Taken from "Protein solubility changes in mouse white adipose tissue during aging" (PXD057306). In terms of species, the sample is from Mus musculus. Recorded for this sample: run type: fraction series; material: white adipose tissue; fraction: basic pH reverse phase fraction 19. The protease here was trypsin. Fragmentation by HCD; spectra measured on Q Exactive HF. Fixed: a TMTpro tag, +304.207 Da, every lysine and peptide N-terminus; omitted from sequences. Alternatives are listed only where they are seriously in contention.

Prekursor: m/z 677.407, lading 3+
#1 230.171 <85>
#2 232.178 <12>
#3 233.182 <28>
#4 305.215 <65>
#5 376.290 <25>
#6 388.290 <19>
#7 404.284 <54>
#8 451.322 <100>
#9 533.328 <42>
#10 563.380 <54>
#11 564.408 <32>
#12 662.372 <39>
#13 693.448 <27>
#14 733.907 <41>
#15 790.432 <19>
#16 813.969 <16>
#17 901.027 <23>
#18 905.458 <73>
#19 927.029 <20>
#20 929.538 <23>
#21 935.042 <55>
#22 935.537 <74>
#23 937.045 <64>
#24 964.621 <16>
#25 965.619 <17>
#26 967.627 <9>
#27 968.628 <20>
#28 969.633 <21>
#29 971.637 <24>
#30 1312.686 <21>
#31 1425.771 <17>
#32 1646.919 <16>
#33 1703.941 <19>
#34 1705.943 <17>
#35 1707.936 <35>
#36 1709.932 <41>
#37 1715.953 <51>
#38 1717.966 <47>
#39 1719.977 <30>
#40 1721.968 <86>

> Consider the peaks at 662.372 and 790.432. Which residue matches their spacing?
The gap equals 128.060 and corresponds to glutamine (Q), which has a residue mass of 128.059.

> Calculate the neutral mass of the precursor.
2029.199 Da, obtained as 3 × (m/z − 1.00728).

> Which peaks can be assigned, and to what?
{"y1 +K": 451.322, "y2 +I": 564.408, "y3 +E": 693.448, "y4^2+ +K": 563.380, "y8^2+": 813.969, "b1 +V": 404.284, "b2 +E": 533.328, "b3 +E": 662.372, "b4 +Q": 790.432, "b5 +D": 905.458, "b7^2+ +KE": 733.907, "a1": 376.290, "intact tag": 305.215}

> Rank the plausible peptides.
- VEEQDKEIK	99%